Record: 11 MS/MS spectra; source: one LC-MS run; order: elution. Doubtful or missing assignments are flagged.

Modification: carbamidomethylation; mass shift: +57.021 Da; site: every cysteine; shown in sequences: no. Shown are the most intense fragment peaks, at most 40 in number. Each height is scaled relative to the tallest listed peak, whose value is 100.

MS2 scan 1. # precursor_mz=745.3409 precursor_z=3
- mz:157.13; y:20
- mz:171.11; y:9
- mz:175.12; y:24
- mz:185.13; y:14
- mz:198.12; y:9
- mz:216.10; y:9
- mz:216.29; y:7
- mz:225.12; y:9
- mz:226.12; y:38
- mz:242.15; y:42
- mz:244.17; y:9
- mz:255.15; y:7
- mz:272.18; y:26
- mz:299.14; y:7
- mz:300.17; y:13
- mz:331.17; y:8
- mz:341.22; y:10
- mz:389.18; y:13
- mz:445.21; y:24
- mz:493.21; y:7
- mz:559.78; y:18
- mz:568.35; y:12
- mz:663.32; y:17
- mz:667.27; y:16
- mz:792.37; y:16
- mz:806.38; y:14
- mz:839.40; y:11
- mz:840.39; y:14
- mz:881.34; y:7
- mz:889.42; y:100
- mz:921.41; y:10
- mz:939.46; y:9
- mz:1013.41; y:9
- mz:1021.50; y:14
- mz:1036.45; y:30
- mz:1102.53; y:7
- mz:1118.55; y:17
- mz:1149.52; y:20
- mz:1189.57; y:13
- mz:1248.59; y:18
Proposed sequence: IAPQYYDMTNFPECEAKR isolated at M+1
Confidence: 90%
Explained peaks:
m/z 157.13: a(2)+
m/z 175.12: y(1)+
m/z 185.13: b(2)+
m/z 389.18: internal PQY
m/z 445.21: y(7)++
m/z 663.32: y(5)+
m/z 667.27: internal PQYYD
m/z 792.37: y(6)+
m/z 889.42: y(7)+

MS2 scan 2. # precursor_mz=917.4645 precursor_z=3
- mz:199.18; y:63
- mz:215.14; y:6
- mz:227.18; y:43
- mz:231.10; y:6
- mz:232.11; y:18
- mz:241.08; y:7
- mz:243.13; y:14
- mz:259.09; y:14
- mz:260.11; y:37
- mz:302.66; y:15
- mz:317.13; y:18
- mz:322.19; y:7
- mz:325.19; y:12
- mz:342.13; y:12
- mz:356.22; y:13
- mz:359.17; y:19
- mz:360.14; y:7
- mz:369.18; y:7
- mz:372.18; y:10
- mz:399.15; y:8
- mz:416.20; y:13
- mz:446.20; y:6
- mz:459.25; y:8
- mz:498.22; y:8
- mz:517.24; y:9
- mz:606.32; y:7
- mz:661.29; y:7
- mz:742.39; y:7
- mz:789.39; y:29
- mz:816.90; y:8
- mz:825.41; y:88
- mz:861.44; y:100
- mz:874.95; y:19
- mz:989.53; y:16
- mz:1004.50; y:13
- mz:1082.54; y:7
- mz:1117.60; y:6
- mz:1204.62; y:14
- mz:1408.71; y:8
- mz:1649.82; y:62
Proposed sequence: LLEETGVCVVPGSGFSQKPGTFHFR isolated at M+1
Confidence: 99%
Explained peaks:
m/z 199.18: a(2)+
m/z 215.14: internal LE-CO
m/z 227.18: b(2)+
m/z 231.10: internal ET
m/z 232.11: internal VC-CO
m/z 241.08: internal EE-H2O
m/z 243.13: internal LE
m/z 259.09: internal EE
m/z 260.11: internal VC
m/z 317.13: internal GVC
m/z 322.19: y(2)+
m/z 342.13: internal EET-H2O
m/z 356.22: b(3)+
m/z 359.17: internal VCV
m/z 360.14: internal EET
m/z 372.18: internal LEE
m/z 416.20: internal GVCV
m/z 446.20: internal PGSGF
m/z 459.25: y(3)+
m/z 606.32: y(4)+
m/z 742.39: b(7)+
m/z 816.90: y(15)-NH3++
m/z 825.41: y(15)++
m/z 861.44: y(7)+
m/z 874.95: y(16)++
m/z 989.53: y(8)+
m/z 1004.50: y(18)++
m/z 1082.54: y(20)++
m/z 1117.60: y(9)+
m/z 1204.62: y(10)+
m/z 1408.71: y(12)+
m/z 1649.82: y(15)+

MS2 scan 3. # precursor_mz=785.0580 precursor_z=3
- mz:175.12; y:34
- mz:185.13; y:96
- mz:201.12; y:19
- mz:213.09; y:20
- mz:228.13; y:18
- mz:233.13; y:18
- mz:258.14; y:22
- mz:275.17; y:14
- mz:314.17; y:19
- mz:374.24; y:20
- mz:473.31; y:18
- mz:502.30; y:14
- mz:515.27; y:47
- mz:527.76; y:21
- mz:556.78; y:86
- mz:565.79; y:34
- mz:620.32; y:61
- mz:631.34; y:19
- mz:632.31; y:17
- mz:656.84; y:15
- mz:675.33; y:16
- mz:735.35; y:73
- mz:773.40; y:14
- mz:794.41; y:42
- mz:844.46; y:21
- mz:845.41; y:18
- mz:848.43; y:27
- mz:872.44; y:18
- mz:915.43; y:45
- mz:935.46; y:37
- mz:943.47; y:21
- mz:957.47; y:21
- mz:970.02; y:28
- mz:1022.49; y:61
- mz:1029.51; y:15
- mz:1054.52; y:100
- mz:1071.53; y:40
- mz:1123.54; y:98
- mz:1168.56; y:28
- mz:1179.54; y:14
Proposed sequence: ALSNLHHAANTVTSSLDSLMNR isolated at M+1
Confidence: 85%
Runners-up: something unlisted 15%
Explained peaks:
m/z 175.12: y(1)+
m/z 185.13: b(2)+
m/z 201.12: internal LS
m/z 228.13: internal NL
m/z 515.27: b(10)++
m/z 556.78: b(11)-H2O++
m/z 565.79: b(11)++
m/z 620.32: y(5)+
m/z 656.84: b(13)-H2O++
m/z 735.35: y(6)+
m/z 773.40: b(7)+
m/z 848.43: y(7)+
m/z 935.46: y(8)+
m/z 1022.49: y(9)+
m/z 1029.51: b(10)+
m/z 1123.54: y(10)+

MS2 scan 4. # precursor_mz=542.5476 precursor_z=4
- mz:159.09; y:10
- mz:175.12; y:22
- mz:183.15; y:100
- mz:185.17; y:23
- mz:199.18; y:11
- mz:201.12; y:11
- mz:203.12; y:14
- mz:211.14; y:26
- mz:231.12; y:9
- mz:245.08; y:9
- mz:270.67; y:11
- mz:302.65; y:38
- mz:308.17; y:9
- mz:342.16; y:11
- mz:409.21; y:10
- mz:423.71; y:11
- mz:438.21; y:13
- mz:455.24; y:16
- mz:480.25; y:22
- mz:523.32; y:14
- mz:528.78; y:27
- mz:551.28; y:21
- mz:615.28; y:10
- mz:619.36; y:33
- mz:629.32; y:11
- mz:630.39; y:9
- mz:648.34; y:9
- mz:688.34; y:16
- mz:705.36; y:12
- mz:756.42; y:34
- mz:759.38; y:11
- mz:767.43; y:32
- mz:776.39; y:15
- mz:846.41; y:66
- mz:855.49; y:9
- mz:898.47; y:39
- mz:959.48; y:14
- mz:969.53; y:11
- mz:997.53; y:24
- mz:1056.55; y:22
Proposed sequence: LGIKEPEMVIPISAHAAFDK isolated at M+1
Confidence: 99%
Explained peaks:
m/z 183.15: internal IP-CO
m/z 201.12: internal IS
m/z 203.12: internal MV-CO
m/z 211.14: internal IP
m/z 231.12: internal MV
m/z 409.21: y(3)+
m/z 423.71: y(8)++
m/z 480.25: y(4)+
m/z 528.78: y(10)++
m/z 551.28: y(5)+
m/z 688.34: y(6)+
m/z 759.38: y(7)+
m/z 767.43: b(7)+
m/z 846.41: y(8)+
m/z 898.47: b(8)+
m/z 997.53: b(9)+
m/z 1056.55: y(10)+

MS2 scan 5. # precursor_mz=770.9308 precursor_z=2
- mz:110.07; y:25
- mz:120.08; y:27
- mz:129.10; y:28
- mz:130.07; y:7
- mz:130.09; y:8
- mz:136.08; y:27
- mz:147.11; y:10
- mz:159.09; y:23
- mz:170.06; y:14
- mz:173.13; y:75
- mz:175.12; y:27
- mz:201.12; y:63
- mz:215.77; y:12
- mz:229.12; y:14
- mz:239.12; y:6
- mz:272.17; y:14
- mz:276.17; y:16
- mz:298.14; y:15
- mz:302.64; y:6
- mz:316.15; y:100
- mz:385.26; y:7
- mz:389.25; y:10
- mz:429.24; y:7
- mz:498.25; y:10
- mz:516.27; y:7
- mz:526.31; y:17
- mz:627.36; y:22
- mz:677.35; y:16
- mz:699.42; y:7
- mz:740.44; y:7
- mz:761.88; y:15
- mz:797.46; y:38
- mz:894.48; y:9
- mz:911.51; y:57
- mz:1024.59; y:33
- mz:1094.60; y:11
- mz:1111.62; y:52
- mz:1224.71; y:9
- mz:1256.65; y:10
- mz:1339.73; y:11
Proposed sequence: SLDLSLNGLTHLTR isolated at M+1
Confidence: 99%
Explained peaks:
m/z 110.07: H immonium
m/z 173.13: a(2)+
m/z 175.12: y(1)+
m/z 201.12: b(2)+
m/z 229.12: internal LD
m/z 276.17: y(2)+
m/z 298.14: b(3)-H2O+
m/z 316.15: b(3)+
m/z 389.25: y(3)+
m/z 429.24: b(4)+
m/z 498.25: b(5)-H2O+
m/z 516.27: b(5)+
m/z 526.31: y(4)+
m/z 627.36: y(5)+
m/z 740.44: y(6)+
m/z 797.46: y(7)+
m/z 894.48: y(8)-NH3+
m/z 911.51: y(8)+
m/z 1024.59: y(9)+
m/z 1094.60: y(10)-NH3+
m/z 1111.62: y(10)+
m/z 1224.71: y(11)+
m/z 1339.73: y(12)+

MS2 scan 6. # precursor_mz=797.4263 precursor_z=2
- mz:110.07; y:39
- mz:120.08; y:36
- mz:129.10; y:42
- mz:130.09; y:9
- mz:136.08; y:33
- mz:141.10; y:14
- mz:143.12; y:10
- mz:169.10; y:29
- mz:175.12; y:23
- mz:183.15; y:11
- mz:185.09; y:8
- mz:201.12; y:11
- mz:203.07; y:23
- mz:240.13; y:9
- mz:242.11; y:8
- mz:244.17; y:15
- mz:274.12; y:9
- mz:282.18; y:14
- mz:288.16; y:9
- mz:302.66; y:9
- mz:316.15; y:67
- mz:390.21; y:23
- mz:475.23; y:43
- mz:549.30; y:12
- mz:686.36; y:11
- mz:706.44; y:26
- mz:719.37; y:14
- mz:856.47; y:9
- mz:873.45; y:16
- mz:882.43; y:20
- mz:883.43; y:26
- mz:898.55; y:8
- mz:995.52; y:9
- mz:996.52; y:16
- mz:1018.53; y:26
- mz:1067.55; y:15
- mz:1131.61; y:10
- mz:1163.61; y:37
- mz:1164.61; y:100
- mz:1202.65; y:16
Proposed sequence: SDLLPALYTLDTNR isolated at M+2
Confidence: 99%
Explained peaks:
m/z 136.08: Y immonium
m/z 175.12: y(1)+
m/z 203.07: b(2)+
m/z 282.18: internal LPA
m/z 288.16: a(3)+
m/z 316.15: b(3)+
m/z 390.21: y(3)+
m/z 719.37: y(6)+
m/z 882.43: y(7)+
m/z 883.43: y(7)+ M+1
m/z 995.52: y(8)+
m/z 996.52: y(8)+ M+1
m/z 1163.61: y(10)+
m/z 1164.61: y(10)+ M+1

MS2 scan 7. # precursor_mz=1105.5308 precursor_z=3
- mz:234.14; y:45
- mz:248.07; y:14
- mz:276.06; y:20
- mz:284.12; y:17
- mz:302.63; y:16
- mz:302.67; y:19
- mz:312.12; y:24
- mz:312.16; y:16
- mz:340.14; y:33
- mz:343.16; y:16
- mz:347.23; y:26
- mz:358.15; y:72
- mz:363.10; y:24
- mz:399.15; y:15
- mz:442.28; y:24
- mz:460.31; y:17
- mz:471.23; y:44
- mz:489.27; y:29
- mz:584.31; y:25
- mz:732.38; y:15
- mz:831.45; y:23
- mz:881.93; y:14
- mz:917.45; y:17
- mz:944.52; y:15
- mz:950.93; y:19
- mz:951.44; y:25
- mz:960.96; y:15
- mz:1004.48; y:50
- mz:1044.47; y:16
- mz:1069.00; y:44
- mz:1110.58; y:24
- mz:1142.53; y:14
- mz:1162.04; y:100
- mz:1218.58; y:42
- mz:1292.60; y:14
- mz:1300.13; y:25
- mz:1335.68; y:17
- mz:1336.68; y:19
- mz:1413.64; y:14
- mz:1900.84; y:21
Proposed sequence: GYHLIEETSPGHFGTIDEEEQLVQMAVQR isolated at M+1
Confidence: 90%
Explained peaks:
m/z 302.67: y(5)++
m/z 340.14: b(3)-H2O+
m/z 343.16: internal TSPG
m/z 358.15: b(3)+
m/z 471.23: b(4)+
m/z 584.31: b(5)+
m/z 732.38: y(6)+
m/z 831.45: y(7)+
m/z 944.52: y(8)+
m/z 1292.60: y(23)-NH3++
m/z 1413.64: y(25)-NH3++

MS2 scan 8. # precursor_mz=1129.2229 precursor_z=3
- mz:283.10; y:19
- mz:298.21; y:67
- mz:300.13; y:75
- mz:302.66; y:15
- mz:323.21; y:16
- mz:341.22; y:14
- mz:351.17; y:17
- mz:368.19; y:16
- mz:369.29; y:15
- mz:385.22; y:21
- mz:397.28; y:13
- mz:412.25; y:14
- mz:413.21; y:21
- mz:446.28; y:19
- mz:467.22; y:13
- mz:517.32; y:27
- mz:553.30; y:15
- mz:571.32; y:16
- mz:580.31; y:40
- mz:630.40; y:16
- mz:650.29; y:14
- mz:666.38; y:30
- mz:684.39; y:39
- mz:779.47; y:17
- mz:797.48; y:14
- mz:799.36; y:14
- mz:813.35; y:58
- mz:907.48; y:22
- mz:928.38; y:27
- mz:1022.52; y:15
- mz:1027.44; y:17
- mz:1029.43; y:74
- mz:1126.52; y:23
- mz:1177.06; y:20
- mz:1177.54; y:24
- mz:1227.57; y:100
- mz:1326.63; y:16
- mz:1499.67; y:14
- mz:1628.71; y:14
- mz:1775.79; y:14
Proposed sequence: IALVQFCISPPKTDMENNVVVTDYTQMDR isolated at M+1
Confidence: 80%
Runners-up: IALVQFCISPPKTDMENN[Deamidated]VVVTDYTQMDR 5%; IALVQFCISPPKTDMEN[Deamidated]NVVVTDYTQMDR 5%
A deamidated peptide is hard to tell from a heavier isotope of the unmodified one.
Explained peaks, taking the likeliest candidate:
m/z 298.21: b(3)+
m/z 323.21: internal PPK
m/z 341.22: internal LVQ
m/z 369.29: a(4)+
m/z 397.28: b(4)+
m/z 412.25: internal ALVQ
m/z 650.29: y(5)+
m/z 813.35: y(6)+
m/z 928.38: y(7)+
m/z 1029.43: y(8)+
m/z 1227.57: y(10)+
m/z 1326.63: y(11)+

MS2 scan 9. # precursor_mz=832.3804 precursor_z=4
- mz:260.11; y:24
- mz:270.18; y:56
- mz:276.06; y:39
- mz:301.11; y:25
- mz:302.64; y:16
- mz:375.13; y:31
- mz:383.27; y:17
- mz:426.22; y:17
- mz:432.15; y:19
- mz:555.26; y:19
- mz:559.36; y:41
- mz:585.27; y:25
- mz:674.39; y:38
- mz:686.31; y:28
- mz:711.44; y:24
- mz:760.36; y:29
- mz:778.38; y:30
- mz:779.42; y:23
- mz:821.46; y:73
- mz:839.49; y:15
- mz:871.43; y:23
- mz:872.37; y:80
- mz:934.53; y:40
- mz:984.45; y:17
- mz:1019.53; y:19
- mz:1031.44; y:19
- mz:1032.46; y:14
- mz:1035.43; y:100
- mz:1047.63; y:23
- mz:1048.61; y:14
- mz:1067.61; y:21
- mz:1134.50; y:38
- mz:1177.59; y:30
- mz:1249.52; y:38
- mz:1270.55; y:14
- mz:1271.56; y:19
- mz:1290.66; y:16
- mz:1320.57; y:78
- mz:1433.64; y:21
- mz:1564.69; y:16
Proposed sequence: SVGSFATQPLVCDVNADMIADVYGEMENHR isolated at M+1
Confidence: 90%
Explained peaks:
m/z 260.11: internal VC
m/z 276.06: internal CD
m/z 301.11: internal NAD
m/z 375.13: internal VCD
m/z 426.22: y(3)+
m/z 555.26: y(4)+
m/z 585.27: internal PLVCD
m/z 686.31: y(5)+
m/z 760.36: b(8)-H2O+
m/z 778.38: b(8)+
m/z 872.37: y(7)+
m/z 1031.44: y(18)-NH3++
m/z 1035.43: y(8)+
m/z 1134.50: y(9)+
m/z 1249.52: y(10)+
m/z 1320.57: y(11)+
m/z 1433.64: y(12)+
m/z 1564.69: y(13)+

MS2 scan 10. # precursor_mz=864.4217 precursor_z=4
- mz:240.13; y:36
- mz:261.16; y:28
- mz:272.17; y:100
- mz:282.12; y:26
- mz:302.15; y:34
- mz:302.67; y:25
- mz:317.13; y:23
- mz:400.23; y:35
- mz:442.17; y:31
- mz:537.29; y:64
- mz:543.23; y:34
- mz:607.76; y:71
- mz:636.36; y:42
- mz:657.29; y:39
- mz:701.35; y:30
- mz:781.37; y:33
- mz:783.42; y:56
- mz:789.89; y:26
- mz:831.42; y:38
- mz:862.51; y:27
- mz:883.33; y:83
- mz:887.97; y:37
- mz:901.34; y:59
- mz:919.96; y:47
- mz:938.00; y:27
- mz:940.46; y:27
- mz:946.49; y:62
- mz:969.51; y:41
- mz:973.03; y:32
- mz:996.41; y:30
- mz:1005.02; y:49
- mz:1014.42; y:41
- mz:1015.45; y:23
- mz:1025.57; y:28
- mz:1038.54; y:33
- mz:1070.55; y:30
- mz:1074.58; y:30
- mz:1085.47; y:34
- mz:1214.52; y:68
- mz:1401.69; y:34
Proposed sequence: SGHPTSCSSIAEVMAVLFLDEM[Oxidation]KYFVHQPR isolated at M+2
Confidence: 99%
Explained peaks:
m/z 261.16: internal LF
m/z 272.17: y(2)+
m/z 282.12: b(3)+
m/z 302.15: internal VMA
m/z 400.23: y(3)+
m/z 442.17: b(9)-H2O++
m/z 537.29: y(4)+
m/z 543.23: b(11)++
m/z 607.76: b(12)++
m/z 636.36: y(5)+
m/z 657.29: b(13)++
m/z 781.37: y(12)-NH3++
m/z 783.42: y(6)+
m/z 789.89: y(12)++
m/z 883.33: b(9)-H2O+
m/z 901.34: b(9)+
m/z 919.96: y(14)++
m/z 946.49: y(7)+
m/z 969.51: y(15)++
m/z 973.03: y(16)-CH4SO++
m/z 996.41: b(10)-H2O+
m/z 1005.02: y(16)++
m/z 1014.42: b(10)+
m/z 1038.54: y(17)-CH4SO++
m/z 1070.55: y(17)++
m/z 1074.58: y(8)+
m/z 1085.47: b(11)+
m/z 1214.52: b(12)+
m/z 1401.69: y(11)-CH4SO+

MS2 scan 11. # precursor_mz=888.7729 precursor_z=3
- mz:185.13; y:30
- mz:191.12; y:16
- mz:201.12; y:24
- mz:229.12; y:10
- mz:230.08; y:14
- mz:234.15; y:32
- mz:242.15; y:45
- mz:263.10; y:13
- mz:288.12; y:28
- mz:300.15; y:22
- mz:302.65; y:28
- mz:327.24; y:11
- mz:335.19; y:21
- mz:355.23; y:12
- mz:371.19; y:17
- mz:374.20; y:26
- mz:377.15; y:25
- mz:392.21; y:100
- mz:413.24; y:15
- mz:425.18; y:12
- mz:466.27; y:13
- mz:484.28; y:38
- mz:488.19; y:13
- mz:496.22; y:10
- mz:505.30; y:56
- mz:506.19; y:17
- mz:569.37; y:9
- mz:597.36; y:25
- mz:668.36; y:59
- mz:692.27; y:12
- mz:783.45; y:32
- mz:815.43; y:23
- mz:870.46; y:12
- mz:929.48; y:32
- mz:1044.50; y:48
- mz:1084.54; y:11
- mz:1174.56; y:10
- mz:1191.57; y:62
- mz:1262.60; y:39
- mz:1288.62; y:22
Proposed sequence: ALGLELWSMTADIAFDNFYIGTSK isolated at M+1
Confidence: 99%
Explained peaks:
m/z 185.13: b(2)+
m/z 201.12: internal DI-CO
m/z 229.12: internal DI
m/z 230.08: internal DN
m/z 234.15: y(2)+
m/z 242.15: b(3)+
m/z 263.10: internal FD
m/z 288.12: internal TAD
m/z 300.15: internal GLE
m/z 327.24: a(4)+
m/z 335.19: y(3)+
m/z 355.23: b(4)+
m/z 371.19: internal ADIA
m/z 374.20: y(4)-H2O+
m/z 377.15: internal FDN
m/z 392.21: y(4)+
m/z 413.24: internal LGLE
m/z 425.18: internal NFY
m/z 466.27: b(5)-H2O+
m/z 484.28: b(5)+
m/z 505.30: y(5)+
m/z 569.37: a(6)+
m/z 597.36: b(6)+
m/z 668.36: y(6)+
m/z 783.45: b(7)+
m/z 815.43: y(7)+
m/z 870.46: b(8)+
m/z 929.48: y(8)+
m/z 1044.50: y(9)+
m/z 1084.54: b(10)-H2O+
m/z 1191.57: y(10)+
m/z 1262.60: y(11)+
m/z 1288.62: b(12)+

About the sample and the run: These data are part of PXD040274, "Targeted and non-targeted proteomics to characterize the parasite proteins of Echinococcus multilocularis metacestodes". Sample species: Echinococcus multilocularis. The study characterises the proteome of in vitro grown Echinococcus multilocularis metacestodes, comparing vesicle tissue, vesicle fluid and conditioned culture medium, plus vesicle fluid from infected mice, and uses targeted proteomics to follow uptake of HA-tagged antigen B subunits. Recorded for this sample: material: metacestode vesicle tissue; method: nanoLC C18, Q Exactive, data-dependent label-free. Enzyme: trypsin. Fragmented by HCD.